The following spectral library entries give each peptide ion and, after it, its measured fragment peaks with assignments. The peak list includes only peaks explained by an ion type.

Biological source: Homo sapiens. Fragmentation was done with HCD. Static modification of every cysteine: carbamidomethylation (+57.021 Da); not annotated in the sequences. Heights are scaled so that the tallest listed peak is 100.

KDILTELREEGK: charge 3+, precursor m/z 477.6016
  129.103/100 [y1-H2O+]
  130.086/18 [y1-NH3+]
  201.124/87 [int. DI-CO]
  204.135/51 [y2+]
  226.119/9 [b2-H2O+]
  227.103/27 [b2-NH3+]
  229.118/42 [int. DI]
  244.130/10 [b2+]
  340.188/10 [b3-NH3+]
  357.214/9 [b3+]
  366.206/43 [y6++]
  471.926/52 [precursor-NH3+++]
  472.259/71 [precursor-NH3+++ isotope]
  481.251/30 [y8++]
  537.794/52 [y9++]
  594.335/27 [y10++]
  642.844/9 [b11++]
  651.849/95 [y11++]
  731.404/38 [y6+]
  860.445/39 [y7+]
  961.491/82 [y8+]
  1074.576/41 [y9+]
P(correct): 0.99

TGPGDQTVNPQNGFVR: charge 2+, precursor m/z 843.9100
  175.120/10 [y1+]
  274.187/8 [y2+]
  327.130/7 [int. GPGD]
  428.175/30 [b5+]
  478.278/12 [y4+]
  592.322/11 [y5+]
  738.328/10 [b8-H2O+]
  756.360/14 [b8+]
  764.881/100 [y14++]
  817.433/96 [y7+]
  834.914/36 [precursor-H2O++]
  835.405/39 [precursor-NH3++]
  853.374/12 [b9-NH3+]
  870.406/29 [b9+]
  931.474/60 [y8+]
  1131.602/10 [y10+]
  1259.662/25 [y11+]
P(correct): 0.90